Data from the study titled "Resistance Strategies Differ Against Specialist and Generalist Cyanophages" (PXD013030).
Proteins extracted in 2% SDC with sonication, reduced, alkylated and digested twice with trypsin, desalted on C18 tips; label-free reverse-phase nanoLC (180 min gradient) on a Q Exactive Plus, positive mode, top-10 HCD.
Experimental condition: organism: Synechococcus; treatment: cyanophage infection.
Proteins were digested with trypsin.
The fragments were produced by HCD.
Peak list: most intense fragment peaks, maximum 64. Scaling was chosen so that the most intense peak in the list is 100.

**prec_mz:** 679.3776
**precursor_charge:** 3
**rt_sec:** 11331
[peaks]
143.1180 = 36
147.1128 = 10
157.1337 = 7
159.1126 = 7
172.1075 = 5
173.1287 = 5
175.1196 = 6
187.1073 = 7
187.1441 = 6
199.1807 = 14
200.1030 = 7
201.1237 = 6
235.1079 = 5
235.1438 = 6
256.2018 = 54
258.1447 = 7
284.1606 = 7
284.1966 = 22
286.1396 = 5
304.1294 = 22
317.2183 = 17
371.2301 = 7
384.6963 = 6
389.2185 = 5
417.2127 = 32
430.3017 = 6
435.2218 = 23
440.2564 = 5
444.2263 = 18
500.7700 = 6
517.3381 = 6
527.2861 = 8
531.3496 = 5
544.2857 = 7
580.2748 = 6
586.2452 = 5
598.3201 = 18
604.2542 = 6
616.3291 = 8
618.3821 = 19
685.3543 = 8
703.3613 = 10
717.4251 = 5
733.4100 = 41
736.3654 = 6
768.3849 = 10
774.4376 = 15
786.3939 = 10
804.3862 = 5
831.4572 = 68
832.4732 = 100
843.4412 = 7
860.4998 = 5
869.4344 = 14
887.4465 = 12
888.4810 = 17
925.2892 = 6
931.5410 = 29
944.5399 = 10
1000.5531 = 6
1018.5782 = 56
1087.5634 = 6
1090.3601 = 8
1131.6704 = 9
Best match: [+57.0215]-LISSSASTTLSVVDTSIGIK
Confidence: 0.65
What each peak is: 143.1180 a1 | 147.1128 y1 | 159.1126 y3^2 | 173.1287 int. IS-CO | 187.1073 int. SV | 201.1237 int. IS | 256.2018 a2 | 258.1447 int. SIG | 284.1966 b2 | 317.2183 y3 | 371.2301 b3 | 430.3017 y4 | 517.3381 y5 | 527.2861 b5-H2O | 598.3201 b6-H2O | 616.3291 b6 | 618.3821 y6 | 685.3543 b7-H2O | 703.3613 b7 | 733.4100 y7 | 786.3939 b8-H2O | 832.4732 y8 | 887.4465 b9-H2O | 931.5410 y9 | 1018.5782 y10 | 1087.5634 b11-H2O | 1131.6704 y11